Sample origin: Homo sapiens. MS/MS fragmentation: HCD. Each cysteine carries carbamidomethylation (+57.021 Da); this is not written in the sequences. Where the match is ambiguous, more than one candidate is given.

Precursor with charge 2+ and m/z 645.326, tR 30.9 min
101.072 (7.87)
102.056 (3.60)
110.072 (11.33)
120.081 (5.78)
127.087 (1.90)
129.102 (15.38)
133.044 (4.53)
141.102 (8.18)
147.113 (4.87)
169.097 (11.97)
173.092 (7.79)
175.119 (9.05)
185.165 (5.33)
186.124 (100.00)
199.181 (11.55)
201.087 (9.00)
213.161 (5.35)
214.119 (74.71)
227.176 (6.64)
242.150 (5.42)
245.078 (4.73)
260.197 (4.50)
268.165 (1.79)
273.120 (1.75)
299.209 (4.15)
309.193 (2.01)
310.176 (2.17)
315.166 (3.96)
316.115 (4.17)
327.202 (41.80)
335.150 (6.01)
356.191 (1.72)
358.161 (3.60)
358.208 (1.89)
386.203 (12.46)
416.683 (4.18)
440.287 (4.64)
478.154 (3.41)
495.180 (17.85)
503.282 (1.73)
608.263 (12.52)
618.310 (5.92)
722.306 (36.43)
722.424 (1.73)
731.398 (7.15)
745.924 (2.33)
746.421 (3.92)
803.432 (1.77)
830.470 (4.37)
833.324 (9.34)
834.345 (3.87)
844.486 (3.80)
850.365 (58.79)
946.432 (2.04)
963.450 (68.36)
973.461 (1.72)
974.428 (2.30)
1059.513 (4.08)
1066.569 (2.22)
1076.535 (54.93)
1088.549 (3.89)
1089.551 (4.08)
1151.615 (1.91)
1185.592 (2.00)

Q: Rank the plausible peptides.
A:
* NVLLQNLCCR (confidence 99%)

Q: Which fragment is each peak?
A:
* 186.124 = a2
* 214.119 = b2
* 963.450 = y7
* 850.365 = y6
* 1076.535 = y8
* 327.202 = b3
* 722.306 = y5
* 495.180 = y3
* 608.263 = y4
* 199.181 = internal LL-CO
* 175.119 = y1
* 101.072 = immonium Q
* 227.176 = internal LL
* 335.150 = y2
* 242.150 = internal LQ
* 213.161 = internal VL
* 185.165 = internal VL-CO
* 440.287 = b4
* 133.044 = immonium C(cam)
* 299.209 = a3
* 1059.513 = y8-NH3
* 478.154 = y3-NH3
* 310.176 = b3-NH3
* 946.432 = y7-NH3
* 309.193 = b3-H2O
* 356.191 = internal LQN

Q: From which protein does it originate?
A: Gamma-tubulin complex component 3 (TUBGCP3, Q96CW5), residues 10 to 19.

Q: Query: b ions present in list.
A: b2, b3 and b4.